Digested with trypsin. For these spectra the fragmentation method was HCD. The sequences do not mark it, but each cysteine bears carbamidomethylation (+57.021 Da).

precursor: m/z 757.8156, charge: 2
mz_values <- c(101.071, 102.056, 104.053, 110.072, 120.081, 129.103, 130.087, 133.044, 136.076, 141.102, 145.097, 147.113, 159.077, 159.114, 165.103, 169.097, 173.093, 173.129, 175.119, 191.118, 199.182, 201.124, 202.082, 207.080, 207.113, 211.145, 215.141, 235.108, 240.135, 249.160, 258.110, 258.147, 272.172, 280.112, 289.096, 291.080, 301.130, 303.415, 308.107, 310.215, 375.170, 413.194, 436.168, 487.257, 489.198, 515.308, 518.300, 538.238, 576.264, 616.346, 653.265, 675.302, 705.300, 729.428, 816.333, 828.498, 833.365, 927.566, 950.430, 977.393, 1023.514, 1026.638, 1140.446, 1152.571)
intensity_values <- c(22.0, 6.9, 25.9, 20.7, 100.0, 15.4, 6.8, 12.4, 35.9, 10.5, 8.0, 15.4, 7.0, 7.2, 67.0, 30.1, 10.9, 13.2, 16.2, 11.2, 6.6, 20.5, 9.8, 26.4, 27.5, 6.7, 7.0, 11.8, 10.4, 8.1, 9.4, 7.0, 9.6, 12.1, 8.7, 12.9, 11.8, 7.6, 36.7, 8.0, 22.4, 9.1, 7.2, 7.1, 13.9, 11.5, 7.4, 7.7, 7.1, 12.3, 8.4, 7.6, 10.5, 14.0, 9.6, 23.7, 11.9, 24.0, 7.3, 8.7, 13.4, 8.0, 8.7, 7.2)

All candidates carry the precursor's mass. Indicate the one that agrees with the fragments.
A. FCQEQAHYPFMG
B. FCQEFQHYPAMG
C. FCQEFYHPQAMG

Answer: B (FCQEFQHYPAMG). Matched ions (b and y): 4 for A, 10 for B and 4 for C.

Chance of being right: 99%
Assignments:
207.080,y2
375.170,y4
538.238,y5
675.302,y6
950.430,y8
308.107,b2
436.168,b3
977.393,b7
489.198,b7²⁺
1140.446,b8
280.112,a2
413.194,internal-FQH
101.071,Imm-Q
102.056,Imm-E
104.053,Imm-M
110.072,Imm-H
120.081,Imm-F
133.044,Imm-C(cam)
136.076,Imm-Y